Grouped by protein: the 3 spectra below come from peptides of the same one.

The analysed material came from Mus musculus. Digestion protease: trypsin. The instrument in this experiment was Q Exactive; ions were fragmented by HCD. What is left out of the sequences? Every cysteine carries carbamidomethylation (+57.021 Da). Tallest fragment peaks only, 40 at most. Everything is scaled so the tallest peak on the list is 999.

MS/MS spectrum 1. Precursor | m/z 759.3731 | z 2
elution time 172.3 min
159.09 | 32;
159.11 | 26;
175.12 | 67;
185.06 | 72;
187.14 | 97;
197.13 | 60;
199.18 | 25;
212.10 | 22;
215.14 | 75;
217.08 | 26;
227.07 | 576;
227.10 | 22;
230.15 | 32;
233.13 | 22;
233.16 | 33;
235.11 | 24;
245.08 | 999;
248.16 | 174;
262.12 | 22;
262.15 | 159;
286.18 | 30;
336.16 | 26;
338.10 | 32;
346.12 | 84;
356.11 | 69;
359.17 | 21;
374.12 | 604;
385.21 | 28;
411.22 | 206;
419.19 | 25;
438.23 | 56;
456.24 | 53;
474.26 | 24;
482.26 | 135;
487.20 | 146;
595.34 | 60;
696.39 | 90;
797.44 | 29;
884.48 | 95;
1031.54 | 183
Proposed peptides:
#1 [Acetyl]-SDEIFSTTLAYTK 0.99
Peak labels: {"y(2)": 248.16, "y(3)": 411.22, "y(4)": 482.26, "y(5)": 595.34, "y(6)": 696.39, "y(7)": 797.44, "y(8)": 884.48, "y(9)": 1031.54, "b(2)": 245.08, "b(3)": 374.12, "b(4)": 487.20, "y(2)-H2O": 230.15, "b(2)-H2O": 227.07, "b(3)-H2O": 356.11, "a(2)": 217.08, "a(3)": 346.12, "TL-CO internal": 187.14, "TL-H2O internal": 197.13, "TL internal": 215.14, "FS internal": 235.11, "TLA internal": 286.18, "FST internal": 336.16}

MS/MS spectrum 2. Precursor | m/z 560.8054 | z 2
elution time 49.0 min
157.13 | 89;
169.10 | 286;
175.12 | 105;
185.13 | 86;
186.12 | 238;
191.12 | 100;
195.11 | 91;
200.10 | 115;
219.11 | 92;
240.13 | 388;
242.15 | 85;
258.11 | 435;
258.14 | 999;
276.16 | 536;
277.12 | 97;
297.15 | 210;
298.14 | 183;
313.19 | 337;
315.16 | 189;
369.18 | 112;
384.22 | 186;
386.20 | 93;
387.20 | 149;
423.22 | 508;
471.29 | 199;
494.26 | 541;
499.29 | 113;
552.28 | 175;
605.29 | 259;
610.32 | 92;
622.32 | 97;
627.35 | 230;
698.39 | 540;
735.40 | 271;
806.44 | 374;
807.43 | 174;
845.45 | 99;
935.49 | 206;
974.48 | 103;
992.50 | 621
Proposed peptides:
#1 KGEALQAFEK 0.99
Peak labels: {"y(2)": 276.16, "y(3)": 423.22, "y(4)": 494.26, "y(5)": 622.32, "y(6)": 735.40, "y(7)": 806.44, "y(8)": 935.49, "y(9)": 992.50, "b(2)": 186.12, "b(3)": 315.16, "b(4)": 386.20, "b(5)": 499.29, "b(6)": 627.35, "b(7)": 698.39, "b(8)": 845.45, "b(9)": 974.48, "y(2)-H2O": 258.14, "y(5)-NH3": 605.29, "b(2)-NH3": 169.10, "b(3)-H2O": 297.15, "b(3)-NH3": 298.14, "b(4)-NH3": 369.18, "b(6)-NH3": 610.32, "a(5)": 471.29, "precursor-NH3++": 552.28, "AL-CO internal": 157.13, "AL internal": 185.13, "AF-CO internal": 191.12, "QA internal": 200.10, "AF internal": 219.11, "LQ internal": 242.15, "GEA internal": 258.11, "FE internal": 277.12, "ALQ internal": 313.19, "ALQA internal": 384.22}

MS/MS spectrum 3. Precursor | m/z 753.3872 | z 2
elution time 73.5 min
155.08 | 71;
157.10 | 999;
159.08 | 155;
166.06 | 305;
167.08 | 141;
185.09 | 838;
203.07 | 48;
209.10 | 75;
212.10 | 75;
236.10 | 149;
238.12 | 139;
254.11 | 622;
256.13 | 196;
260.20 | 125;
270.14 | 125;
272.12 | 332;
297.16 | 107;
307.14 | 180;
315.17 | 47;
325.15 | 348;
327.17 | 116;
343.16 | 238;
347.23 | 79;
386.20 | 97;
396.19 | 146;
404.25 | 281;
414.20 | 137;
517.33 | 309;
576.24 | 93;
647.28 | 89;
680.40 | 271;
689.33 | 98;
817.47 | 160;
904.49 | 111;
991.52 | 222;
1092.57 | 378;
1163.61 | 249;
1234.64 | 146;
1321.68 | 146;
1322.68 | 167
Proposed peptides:
#1 SPSAATSSHYLGSLK 0.99
Peak labels: {"y(2)": 260.20, "y(3)": 347.23, "y(4)": 404.25, "y(5)": 517.33, "y(6)": 680.40, "y(8)": 904.49, "y(9)": 991.52, "y(10)": 1092.57, "y(11)": 1163.61, "y(12)": 1234.64, "y(13)": 1321.68, "b(2)": 185.09, "b(3)": 272.12, "b(4)": 343.16, "b(5)": 414.20, "b(2)-H2O": 167.08, "b(3)-H2O": 254.11, "b(4)-H2O": 325.15, "b(5)-H2O": 396.19, "a(2)": 157.10, "a(4)": 315.17, "a(5)": 386.20, "SA internal": 159.08, "PSA-H2O internal": 238.12, "PSA internal": 256.13, "PSAA internal": 327.17, "y(13) iso1": 1322.68}

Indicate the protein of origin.
Microtubule-associated protein 9 (Map9, Q3TRR0).

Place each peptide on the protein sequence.
SDEIFSTTLAYTK (2-14), SPSAATSSHYLGSLK (389-403), KGEALQAFEK (508-517).

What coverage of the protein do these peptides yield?
6% of the sequence (38 out of 646 residues).